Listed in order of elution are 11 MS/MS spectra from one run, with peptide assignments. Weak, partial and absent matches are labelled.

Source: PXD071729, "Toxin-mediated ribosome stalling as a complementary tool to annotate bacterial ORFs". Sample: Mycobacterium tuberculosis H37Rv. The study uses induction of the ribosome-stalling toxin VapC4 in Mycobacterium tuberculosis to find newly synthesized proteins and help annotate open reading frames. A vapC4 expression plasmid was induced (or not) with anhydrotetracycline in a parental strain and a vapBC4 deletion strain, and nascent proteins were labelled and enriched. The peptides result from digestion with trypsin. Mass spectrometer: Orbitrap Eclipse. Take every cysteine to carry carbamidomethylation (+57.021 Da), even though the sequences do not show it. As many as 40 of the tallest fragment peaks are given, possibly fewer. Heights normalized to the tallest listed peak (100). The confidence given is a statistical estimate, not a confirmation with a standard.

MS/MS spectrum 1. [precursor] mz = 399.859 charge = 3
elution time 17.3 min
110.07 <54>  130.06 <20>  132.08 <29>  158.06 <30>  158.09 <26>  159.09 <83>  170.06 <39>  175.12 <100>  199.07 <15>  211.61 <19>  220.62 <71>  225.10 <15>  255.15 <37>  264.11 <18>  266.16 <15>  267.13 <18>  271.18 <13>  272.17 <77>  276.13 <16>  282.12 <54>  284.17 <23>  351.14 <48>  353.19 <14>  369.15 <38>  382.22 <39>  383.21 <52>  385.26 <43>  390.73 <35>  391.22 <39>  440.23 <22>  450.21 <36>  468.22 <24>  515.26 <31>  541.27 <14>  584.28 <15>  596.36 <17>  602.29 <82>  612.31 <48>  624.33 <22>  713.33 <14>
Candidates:
1. SGHSVQSDQPR 99%
Theoretical neutral mass: 1196.5534 Da
Fragment assignments: imm(H) = 110.07, y1-NH3+ = 158.09, y1+ = 175.12, internal-HS = 225.10, y2-NH3+ = 255.15, b3-H2O+ = 264.11, y2+ = 272.17, b3+ = 282.12, b4-H2O+ = 351.14, b4+ = 369.15, y3-NH3+ = 383.21, b5-H2O+ = 450.21, b5+ = 468.22, y4+ = 515.26, y5-H2O+ = 584.28, y5+ = 602.29, y6-NH3+ = 713.33

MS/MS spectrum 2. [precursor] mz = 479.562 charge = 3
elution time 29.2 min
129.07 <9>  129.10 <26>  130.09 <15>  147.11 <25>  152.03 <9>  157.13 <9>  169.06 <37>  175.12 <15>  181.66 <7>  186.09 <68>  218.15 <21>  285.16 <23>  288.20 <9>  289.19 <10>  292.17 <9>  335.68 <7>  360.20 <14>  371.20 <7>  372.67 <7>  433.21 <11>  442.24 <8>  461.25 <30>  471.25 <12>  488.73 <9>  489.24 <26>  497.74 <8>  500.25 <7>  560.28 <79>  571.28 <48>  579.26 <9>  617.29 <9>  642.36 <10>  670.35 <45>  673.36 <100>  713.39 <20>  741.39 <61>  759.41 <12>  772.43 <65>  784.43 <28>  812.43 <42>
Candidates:
1. EEALETGKDAM[Oxidation]AR 90%
Theoretical neutral mass: 1435.6613 Da
Fragment assignments: y1+ = 175.12, y8++ = 433.21, y9-H2O++ = 488.73, y9++ = 497.74, y5+ = 579.26
Likely also present: RGDLEVAAK, 2+, precursor 479.77. Ions: y1+ = 147.11, y2+ = 218.15, y3+ = 289.19, b4+ = 442.24, b5+ = 571.28, b6+ = 670.35, b7+ = 741.39, b8+ = 812.43

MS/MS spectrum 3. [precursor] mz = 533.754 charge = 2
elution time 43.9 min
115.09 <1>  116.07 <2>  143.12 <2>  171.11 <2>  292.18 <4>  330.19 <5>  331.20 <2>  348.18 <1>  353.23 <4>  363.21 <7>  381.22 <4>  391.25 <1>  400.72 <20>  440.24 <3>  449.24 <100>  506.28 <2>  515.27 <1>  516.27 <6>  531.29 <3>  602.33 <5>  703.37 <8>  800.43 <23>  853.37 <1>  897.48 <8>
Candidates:
1. CAITAYPDR 60%
Fragment assignments: no ion series assigned
Likely also present: VAPPTAAEVGR, 2+, precursor 534.30. Ions: b2+ = 171.11, y5+ = 531.29, y6+ = 602.33, y7+ = 703.37, y8+ = 800.43, y9+ = 897.48

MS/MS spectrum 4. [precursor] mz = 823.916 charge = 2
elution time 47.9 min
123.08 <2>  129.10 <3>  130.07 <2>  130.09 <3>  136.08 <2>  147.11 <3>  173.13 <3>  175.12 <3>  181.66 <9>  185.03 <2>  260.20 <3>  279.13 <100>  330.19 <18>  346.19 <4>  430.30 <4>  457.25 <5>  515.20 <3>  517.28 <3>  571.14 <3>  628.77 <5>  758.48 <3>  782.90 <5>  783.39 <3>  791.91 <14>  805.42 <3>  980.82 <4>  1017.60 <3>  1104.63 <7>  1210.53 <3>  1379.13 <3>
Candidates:
1. SNM[Oxidation]GHSTASAGTVGLIK 90%
Theoretical neutral mass: 1645.8094 Da
Fragment assignments: y1-H2O+ = 129.10, y1-NH3+ = 130.09, y1+ = 147.11, y2+ = 260.20, y4+ = 430.30, b14-H2O++ = 628.77, y8+ = 758.48, parent-CH4SO++ = 791.91, y11+ = 1017.60, y12+ = 1104.63

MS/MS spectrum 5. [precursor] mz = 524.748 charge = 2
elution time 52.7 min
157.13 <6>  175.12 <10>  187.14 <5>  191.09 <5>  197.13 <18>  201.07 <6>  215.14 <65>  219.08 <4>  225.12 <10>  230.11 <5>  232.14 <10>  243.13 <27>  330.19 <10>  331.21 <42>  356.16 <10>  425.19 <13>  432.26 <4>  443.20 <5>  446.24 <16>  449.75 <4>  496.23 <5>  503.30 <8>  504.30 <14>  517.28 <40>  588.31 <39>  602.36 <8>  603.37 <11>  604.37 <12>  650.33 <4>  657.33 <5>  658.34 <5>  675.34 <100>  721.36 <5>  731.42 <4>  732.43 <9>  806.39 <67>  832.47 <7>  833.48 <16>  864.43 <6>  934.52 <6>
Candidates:
1. WGM[Oxidation]LSPEGR 90%
Theoretical neutral mass: 1047.4808 Da
Fragment assignments: y1+ = 175.12, y2+ = 232.14, y6+ = 658.34
Likely also present: ELMSAADVGR, 2+, precursor 524.76. Ions: b2+ = 243.13, y3+ = 331.21, y4+ = 446.24, y5+ = 517.28, y6+ = 588.31, y7+ = 675.34, y8+ = 806.39

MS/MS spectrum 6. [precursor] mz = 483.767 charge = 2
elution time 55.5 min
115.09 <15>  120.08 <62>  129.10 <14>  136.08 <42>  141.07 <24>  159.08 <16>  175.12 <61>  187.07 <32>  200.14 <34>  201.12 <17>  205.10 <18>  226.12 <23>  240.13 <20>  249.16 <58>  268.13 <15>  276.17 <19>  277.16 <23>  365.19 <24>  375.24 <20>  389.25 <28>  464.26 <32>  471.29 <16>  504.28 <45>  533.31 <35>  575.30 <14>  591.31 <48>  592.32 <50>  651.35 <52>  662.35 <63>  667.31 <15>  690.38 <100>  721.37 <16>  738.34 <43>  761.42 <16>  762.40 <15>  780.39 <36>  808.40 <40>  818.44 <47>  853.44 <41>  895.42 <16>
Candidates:
1. IYVTDISR 99%
Theoretical neutral mass: 965.5182 Da
Fragment assignments: imm(Y) = 136.08, y1+ = 175.12, a2+ = 249.16, b2+ = 277.16, y3+ = 375.24, y5+ = 591.31, y6+ = 690.38, y7+ = 853.44
Likely also present: ADEFDITR, 2+, precursor 483.73. Ions: b2+ = 187.07, y2+ = 276.17, y3+ = 389.25, y4+ = 504.28, y5+ = 651.35, y6+ = 780.39, y7+ = 895.42

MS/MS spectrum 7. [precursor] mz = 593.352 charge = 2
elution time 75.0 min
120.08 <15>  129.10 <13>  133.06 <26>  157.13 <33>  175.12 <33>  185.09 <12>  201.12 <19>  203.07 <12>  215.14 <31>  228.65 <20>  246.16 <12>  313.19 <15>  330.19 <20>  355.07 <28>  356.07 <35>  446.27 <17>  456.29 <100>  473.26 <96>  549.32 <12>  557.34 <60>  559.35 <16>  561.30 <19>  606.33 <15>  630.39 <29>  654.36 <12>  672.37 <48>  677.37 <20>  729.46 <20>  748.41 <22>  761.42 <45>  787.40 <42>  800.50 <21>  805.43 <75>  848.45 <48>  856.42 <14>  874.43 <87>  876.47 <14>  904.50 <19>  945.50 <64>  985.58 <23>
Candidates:
1. VTGQAVAAVLTR 90%
Theoretical neutral mass: 1184.6877 Da
Fragment assignments: y1+ = 175.12, b2+ = 201.12, y5+ = 559.35, y6+ = 630.39, y7+ = 729.46, y8+ = 800.50, y10+ = 985.58
Likely also present: AIQVHGAAGVSDDTPLAR, 3+, precursor 593.31. Ions: y2+ = 246.16, b3+ = 313.19, y4+ = 456.29, b5+ = 549.32, y5+ = 557.34, b6+ = 606.33, y6+ = 672.37, b7+ = 677.37, b8+ = 748.41, y7+ = 787.40, b9+ = 805.43, y8+ = 874.43, b10+ = 904.50

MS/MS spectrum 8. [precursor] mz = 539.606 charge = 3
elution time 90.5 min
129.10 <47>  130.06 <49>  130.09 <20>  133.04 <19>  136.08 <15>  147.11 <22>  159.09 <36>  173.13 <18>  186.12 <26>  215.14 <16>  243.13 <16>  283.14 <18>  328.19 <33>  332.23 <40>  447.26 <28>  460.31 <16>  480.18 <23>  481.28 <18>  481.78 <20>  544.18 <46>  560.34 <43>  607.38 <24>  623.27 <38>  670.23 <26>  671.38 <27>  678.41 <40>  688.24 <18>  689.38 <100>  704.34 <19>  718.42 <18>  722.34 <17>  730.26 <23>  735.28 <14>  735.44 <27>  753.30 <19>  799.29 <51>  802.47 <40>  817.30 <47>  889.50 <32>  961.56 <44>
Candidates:
1. DKYTDVCQFTLVK 99%
Theoretical neutral mass: 1615.7916 Da
Fragment assignments: y1-H2O+ = 129.10, y1-NH3+ = 130.09, imm(C(cam)) = 133.04, imm(Y) = 136.08, y1+ = 147.11, y4+ = 460.31, y5+ = 607.38, b5+ = 623.27, y6-NH3+ = 718.42, b6+ = 722.34, y6+ = 735.44
Likely also present: HM[Oxidation]GSDWSIEIDGKK, 3+, precursor 540.26. Ions: y3+ = 332.23, y4+ = 447.26, b5+ = 544.18, y5+ = 560.34, y6+ = 689.38, b6+ = 730.26, y7+ = 802.47, b7+ = 817.30, y8+ = 889.50

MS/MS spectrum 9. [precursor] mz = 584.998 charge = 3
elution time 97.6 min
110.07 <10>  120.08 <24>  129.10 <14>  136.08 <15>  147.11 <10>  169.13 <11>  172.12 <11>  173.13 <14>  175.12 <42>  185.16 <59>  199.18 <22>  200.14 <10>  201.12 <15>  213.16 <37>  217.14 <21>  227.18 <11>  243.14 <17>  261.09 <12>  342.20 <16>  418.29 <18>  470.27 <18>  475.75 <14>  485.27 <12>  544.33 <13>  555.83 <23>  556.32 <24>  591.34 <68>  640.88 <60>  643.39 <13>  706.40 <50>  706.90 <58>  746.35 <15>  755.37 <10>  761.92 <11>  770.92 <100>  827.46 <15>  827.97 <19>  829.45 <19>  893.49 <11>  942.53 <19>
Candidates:
1. VLEMVASIQGVRPPTR 99%
Theoretical neutral mass: 1751.9716 Da
Fragment assignments: internal-SI-CO = 173.13, y1+ = 175.12, a2+ = 185.16, internal-SI = 201.12, b2+ = 213.16, internal-LE = 243.14, internal-EM = 261.09, b3+ = 342.20, y4+ = 470.27, y10++ = 555.83, y10++ 13C = 556.32, y11++ = 591.34, y12++ = 640.88, y13++ = 706.40, y13++ 13C = 706.90, y14-H2O++ = 761.92, y14++ = 770.92, y15++ = 827.46, y15++ 13C = 827.97, y8-NH3+ = 893.49

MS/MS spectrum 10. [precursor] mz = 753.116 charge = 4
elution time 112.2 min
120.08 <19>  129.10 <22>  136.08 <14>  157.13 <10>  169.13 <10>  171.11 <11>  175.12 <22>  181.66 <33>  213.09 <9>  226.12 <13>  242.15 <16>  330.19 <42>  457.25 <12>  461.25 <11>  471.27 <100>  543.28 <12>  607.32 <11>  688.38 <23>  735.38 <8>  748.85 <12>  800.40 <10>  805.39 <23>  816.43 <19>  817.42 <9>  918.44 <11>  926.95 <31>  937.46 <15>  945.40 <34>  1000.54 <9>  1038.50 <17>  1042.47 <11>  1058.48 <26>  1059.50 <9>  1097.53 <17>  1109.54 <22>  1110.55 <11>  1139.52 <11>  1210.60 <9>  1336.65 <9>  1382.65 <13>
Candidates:
1. SKEDADAGGNLVGSVLCNLATHVDDPAQR 90%
Theoretical neutral mass: 3008.4258 Da
Fragment assignments: y1+ = 175.12, internal-DP = 213.09, y4+ = 471.27, y13++ = 748.85, y7+ = 800.40, y14++ = 805.39, y17-NH3++ = 918.44, y17++ = 926.95, y8+ = 937.46, b10+ = 945.40, y9+ = 1038.50, b11+ = 1058.48, y10+ = 1109.54, b12-H2O+ = 1139.52, y12+ = 1336.65, b15-H2O+ = 1382.65

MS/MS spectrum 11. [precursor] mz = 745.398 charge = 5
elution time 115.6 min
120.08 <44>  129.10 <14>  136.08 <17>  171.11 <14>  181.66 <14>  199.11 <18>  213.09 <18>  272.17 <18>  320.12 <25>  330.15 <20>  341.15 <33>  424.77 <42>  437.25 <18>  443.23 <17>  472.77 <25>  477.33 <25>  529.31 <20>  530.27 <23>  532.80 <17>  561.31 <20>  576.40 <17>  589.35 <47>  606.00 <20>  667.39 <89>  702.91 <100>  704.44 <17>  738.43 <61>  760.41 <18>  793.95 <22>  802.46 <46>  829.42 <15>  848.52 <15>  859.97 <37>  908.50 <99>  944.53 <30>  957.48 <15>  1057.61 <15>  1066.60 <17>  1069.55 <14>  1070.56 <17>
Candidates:
1. TPMISPTTIYDKFPTLTPDQAAGVITDAIVHRPR 90%
Theoretical neutral mass: 3721.9502 Da
Fragment assignments: imm(F) = 120.08, imm(Y) = 136.08, a2+ = 171.11, b2+ = 199.11, internal-PD = 213.09, y2+ = 272.17, b3+ = 330.15, internal-PDQ = 341.15, y7++ = 424.77, b4+ = 443.23, b5+ = 530.27, y9++ = 532.80, y10++ = 589.35, y17+++ = 606.00, y12++ = 667.39, y13++ = 702.91, y14++ = 738.43, y15-NH3++ = 793.95, y15++ = 802.46, b8+ = 829.42, y7+ = 848.52, y16++ = 859.97, y17++ = 908.50